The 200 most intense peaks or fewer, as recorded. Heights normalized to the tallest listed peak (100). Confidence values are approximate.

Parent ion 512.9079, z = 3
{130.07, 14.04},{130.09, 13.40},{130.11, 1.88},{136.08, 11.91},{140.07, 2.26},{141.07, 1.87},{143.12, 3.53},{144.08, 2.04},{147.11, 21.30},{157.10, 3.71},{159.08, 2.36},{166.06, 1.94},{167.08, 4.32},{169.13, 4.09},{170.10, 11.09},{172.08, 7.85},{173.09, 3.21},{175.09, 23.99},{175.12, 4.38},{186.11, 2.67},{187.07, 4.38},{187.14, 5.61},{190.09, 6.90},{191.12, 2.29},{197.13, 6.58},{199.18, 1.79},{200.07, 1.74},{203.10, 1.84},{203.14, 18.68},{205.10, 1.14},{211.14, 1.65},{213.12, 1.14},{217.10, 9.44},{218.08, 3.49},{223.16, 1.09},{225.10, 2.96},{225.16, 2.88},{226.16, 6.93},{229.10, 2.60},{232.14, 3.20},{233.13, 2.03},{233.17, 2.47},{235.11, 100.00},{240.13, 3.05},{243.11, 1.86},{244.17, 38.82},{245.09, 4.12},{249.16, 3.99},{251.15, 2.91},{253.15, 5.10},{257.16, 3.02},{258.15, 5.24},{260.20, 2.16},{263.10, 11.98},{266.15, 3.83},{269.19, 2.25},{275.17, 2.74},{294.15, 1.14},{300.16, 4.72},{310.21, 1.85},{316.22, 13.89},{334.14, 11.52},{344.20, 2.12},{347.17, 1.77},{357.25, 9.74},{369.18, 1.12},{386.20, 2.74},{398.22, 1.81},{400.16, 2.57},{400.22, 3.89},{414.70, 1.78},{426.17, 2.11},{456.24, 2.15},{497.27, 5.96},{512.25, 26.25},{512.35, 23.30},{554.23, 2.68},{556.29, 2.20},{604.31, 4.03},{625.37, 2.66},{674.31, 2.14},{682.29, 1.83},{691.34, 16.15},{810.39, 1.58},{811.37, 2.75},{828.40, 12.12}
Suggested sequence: DFADFIHSSNQQK (secure, 99%)
Modified residues: none; Molecular formula: C67H97N19O23; Theoretical neutral mass: 1535.7005 Da; Share of listed intensity explained: 37%; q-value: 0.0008; Order taken from the database: D1-F2, D4-I6, S9-Q11
Fragment annotation: 147.11 = y1, 275.17 = y2, 604.31 = y5, 691.34 = y6, 828.40 = y7, 414.70 = y7 2+, 263.10 = b2, 334.14 = b3, 130.09 = y1-NH3, 257.16 = y2-H2O, 258.15 = y2-NH3, 386.20 = y3-NH3, 674.31 = y6-NH3, 810.39 = y7-H2O, 811.37 = y7-NH3, 245.09 = b2-H2O, 235.11 = a2, 398.22 = internal FIH, 426.17 = internal HSSN

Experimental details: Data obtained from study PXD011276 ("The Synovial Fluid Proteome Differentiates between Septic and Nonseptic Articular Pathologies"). The sample analysed here came from Equus caballus. Recorded for this sample: material: synovial fluid; health: osteochondrosis; extract: ProteoMiner low-abundance protein enrichment, on-bead tryptic digest. Digestion of the proteins employed trypsin. Instrument of acquisition: Q Exactive.